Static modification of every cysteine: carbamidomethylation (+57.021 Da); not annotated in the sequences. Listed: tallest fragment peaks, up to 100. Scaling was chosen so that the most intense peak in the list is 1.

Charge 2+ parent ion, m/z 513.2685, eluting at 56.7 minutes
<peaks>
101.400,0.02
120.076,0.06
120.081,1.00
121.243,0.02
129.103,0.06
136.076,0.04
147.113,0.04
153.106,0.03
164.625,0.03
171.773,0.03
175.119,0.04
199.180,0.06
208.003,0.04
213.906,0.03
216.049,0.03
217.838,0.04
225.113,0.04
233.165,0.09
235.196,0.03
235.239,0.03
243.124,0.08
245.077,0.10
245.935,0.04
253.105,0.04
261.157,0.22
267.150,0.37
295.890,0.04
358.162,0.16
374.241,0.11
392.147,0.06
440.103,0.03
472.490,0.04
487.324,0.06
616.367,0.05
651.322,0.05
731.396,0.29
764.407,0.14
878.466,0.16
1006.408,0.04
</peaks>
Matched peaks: Imm-F at 120.08, y1-H2O at 129.10, y1 at 147.11, int(DE) at 245.08, y2 at 261.16, a2 at 267.15, int(DEI) at 358.16, y3 at 374.24, int(FDE) at 392.15, y4 at 487.32, y5 at 616.37, y6 at 731.40, y7 at 878.47
Top hit: FFDEIINK (prob. 0.99)
Modified residues: none; Elemental formula: C49H72N10O14; Calculated mass: 1024.5229 Da; Precursor mass error: -0.5 ppm; Backbone bonds with an ion: 7 of 7; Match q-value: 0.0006; Protein: Patatin-like phospholipase, putative (PBANKA_0315300, A0A509AEJ5); Stretches of unproven order: none

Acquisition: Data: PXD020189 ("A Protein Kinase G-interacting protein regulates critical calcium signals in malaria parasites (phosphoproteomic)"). Species of origin: Plasmodium berghei ANKA. Sample details: strain: ANKA. The digestion used trypsin. The measurements were made on Orbitrap Fusion Lumos.